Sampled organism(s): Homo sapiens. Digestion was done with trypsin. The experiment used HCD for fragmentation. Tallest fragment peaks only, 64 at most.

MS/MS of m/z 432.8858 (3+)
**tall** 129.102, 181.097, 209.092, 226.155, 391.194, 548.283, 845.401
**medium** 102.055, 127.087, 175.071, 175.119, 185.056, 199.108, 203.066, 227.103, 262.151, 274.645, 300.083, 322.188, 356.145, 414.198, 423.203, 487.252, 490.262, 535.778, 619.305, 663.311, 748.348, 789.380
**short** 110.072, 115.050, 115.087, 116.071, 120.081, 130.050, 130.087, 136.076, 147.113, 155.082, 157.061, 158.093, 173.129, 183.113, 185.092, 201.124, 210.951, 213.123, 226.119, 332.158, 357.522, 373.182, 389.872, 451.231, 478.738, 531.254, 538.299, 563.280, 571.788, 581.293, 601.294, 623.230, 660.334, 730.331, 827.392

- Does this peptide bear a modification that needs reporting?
  Yes, modified as follows: deamidation on Q7.

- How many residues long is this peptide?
  The peptide has 11 residues.

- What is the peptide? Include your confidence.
  1. EPPKPEQ[Deamidated]VESR: very strong, 99%

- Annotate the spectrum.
    175.119 y1
  262.151 y2
  391.194 y3
  490.262 y4
  619.305 y5
  748.348 y6
  845.401 y7
  423.203 y7++
  487.252 y8++
  535.778 y9++
  357.522 y9+++
  389.872 y10+++
  227.103 b2
  158.093 y1-NH3
  373.182 y3-H2O
  601.294 y5-H2O
  730.331 y6-H2O
  827.392 y7-H2O
  414.198 y7-H2O++
  478.738 y8-NH3++
  209.092 b2-H2O
  660.334 b6-H2O
  789.380 b7-H2O
  102.055 a1
  199.108 a2
  226.155 int(PK)
  356.145 int(PEQ[Deamidated])
  581.293 int(PKPEQ[Deamidated])